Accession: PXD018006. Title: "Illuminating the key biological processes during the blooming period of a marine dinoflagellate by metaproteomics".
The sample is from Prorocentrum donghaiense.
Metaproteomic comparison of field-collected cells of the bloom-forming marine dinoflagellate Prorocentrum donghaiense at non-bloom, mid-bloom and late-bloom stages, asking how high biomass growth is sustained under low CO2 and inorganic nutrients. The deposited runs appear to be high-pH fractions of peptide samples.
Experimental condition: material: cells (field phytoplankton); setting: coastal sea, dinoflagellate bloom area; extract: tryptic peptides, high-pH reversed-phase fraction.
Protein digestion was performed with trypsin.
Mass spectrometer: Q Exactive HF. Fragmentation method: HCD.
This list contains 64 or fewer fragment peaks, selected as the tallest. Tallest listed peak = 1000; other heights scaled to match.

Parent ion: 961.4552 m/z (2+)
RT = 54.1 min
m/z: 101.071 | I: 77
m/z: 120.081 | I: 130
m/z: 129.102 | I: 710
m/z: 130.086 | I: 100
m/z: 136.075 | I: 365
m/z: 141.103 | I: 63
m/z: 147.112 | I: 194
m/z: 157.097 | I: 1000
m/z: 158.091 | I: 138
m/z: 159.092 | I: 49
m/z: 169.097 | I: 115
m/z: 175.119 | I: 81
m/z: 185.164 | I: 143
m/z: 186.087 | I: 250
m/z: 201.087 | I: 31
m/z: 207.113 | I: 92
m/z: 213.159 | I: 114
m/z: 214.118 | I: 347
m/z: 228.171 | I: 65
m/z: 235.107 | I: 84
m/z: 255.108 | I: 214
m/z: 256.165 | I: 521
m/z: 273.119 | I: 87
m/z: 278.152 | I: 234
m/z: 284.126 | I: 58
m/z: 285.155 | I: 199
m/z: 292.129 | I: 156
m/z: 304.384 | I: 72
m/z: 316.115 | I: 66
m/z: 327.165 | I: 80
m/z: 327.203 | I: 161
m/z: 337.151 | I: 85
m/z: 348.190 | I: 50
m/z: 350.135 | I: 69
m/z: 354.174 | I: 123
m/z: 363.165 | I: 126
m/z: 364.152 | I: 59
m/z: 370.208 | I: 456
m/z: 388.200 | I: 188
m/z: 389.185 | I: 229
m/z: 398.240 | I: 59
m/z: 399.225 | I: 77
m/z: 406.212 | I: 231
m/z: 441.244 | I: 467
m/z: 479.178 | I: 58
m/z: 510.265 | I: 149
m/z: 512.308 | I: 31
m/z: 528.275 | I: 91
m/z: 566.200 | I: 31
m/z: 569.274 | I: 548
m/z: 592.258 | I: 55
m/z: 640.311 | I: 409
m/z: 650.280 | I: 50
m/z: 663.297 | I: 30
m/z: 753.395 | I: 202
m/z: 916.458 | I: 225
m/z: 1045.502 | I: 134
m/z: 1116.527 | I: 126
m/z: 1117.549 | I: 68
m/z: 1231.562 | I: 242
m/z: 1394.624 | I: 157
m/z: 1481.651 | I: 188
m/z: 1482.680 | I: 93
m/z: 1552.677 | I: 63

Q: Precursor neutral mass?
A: The calculation (m/z − 1.00728) × 2 returns 1920.896 Da.

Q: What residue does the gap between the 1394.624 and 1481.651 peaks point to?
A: A gap of 87.027 fits serine (S), residue mass 87.032.

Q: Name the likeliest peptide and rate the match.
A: (carb)-LVNASYDAEYLAYQMK (confidence 0.90)

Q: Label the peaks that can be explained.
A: 101.071 is immonium Q, 129.102 is a(1), 130.086 is y(1)-NH3, 136.075 is immonium Y, 147.112 is y(1), 157.097 is b(1), 158.091 is internal NA-CO, 186.087 is internal NA, 201.087 is internal AE, 207.113 is internal AY-CO, 214.118 is internal VN, 228.171 is a(2), 235.107 is internal AY, 255.108 is internal NAS-H2O, 256.165 is b(2), 273.119 is internal NAS, 278.152 is y(2), 285.155 is internal VNA, 292.129 is internal YQ, 316.115 is internal DAE, 348.190 is internal YLA, 350.135 is internal YDA, 363.165 is internal AYQ, 364.152 is internal AEY, 370.208 is b(3), 388.200 is y(3)-H2O, 389.185 is y(3)-NH3, 406.212 is y(3), 441.244 is b(4), 479.178 is internal YDAE, 510.265 is b(5)-H2O, 528.275 is b(5), 569.274 is y(4), 640.311 is y(5), 753.395 is y(6), 916.458 is y(7), 1045.502 is y(8), 1116.527 is y(9), 1231.562 is y(10), 1394.624 is y(11), 1481.651 is y(12)